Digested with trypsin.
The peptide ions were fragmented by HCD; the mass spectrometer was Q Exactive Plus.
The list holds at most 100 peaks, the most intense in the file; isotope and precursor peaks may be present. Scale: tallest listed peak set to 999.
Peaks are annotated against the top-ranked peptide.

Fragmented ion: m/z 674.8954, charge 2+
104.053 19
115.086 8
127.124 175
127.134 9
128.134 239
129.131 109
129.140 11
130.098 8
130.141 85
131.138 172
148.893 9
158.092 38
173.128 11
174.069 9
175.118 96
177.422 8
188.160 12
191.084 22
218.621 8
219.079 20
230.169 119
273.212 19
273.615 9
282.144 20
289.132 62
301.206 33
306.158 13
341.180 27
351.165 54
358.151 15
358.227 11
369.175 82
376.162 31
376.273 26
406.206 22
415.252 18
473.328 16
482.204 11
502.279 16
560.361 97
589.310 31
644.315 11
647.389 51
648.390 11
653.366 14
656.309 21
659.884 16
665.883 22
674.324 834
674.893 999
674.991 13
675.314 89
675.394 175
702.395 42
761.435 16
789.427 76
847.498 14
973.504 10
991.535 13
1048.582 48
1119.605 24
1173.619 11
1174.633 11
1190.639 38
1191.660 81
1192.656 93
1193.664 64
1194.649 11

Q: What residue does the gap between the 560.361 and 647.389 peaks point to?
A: Peak-to-peak difference 87.028; matches serine (S), residue mass 87.032.

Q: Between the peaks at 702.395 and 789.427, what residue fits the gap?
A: The gap amounts to 87.032; the matching residue is serine (S) at residue mass 87.032.

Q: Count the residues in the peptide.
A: Its length is 10 residues.

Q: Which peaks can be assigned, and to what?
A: 127.124 (reporter ion); 127.134 (reporter ion); 128.134 (reporter ion); 129.131 (reporter ion); 129.140 (reporter ion); 130.141 (reporter ion); 131.138 (reporter ion); 230.169 (tag ion); 273.212 (a1); 301.206 (b1); 358.227 (b2); 376.273 (y1); 415.252 (b3); 502.279 (b4); 560.361 (y3); 589.310 (b5); 647.389 (y4); 648.390 (y4 13C); 665.883 (prec-H2O++); 674.893 (prec++); 675.394 (prec++ 13C); 702.395 (b6); 761.435 (a7); 789.427 (b7); 847.498 (y6); 973.504 (b9); 1048.582 (y9)

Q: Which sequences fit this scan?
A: (tmt)-AGGSSLSPSK(tmt)
Certainty: 99%